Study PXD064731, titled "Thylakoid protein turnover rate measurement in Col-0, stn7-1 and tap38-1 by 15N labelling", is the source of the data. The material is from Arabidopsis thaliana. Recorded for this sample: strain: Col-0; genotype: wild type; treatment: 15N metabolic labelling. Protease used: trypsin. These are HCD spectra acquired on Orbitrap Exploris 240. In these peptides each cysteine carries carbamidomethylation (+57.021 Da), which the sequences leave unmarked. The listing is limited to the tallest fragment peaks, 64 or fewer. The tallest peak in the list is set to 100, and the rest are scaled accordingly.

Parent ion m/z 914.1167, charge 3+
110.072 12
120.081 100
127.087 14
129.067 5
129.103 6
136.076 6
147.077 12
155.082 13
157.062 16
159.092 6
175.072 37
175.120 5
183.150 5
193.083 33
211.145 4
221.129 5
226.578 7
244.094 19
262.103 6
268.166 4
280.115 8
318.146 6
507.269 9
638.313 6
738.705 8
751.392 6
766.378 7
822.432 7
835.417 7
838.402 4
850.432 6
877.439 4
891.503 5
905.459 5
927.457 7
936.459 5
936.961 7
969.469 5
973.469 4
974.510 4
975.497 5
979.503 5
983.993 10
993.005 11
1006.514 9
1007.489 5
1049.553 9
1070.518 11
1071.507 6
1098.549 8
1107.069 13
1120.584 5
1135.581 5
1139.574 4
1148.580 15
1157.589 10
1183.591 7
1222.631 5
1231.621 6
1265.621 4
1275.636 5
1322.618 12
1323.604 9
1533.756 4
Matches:
* GPLNNW[+15.9949]ATHLSDPLHTTIIDTFSSS - leaning
Observed mass: 2739.328 Da
Ion assignments: 193.083 y2 +SS, 280.115 y3 +S, 1071.507 y10, 1533.756 y14, 155.082 b2 +GP, 268.166 b3 +L, 1007.489 b9, 1322.618 b12 +LSD, 835.417 b15^2 +PLH, 936.459 b17^2 +TT, 993.005 b18^2 +I, 1049.553 b19^2 +I, 1107.069 b20^2 +D, 1157.589 b21^2 +T, 175.072 y2-H2O, 262.103 y3-H2O, 877.439 b16-NH3^2, 927.457 b17-H2O^2, 983.993 b18-H2O^2, 1098.549 b20-NH3^2, 1148.580 b21-H2O^2, 1265.621 b23-H2O^2, 127.087 a2, 183.150 PL-CO internal, 211.145 PL internal, 110.072 immonium H, 120.081 immonium F, 159.092 immonium W, 936.961 b17^2 iso1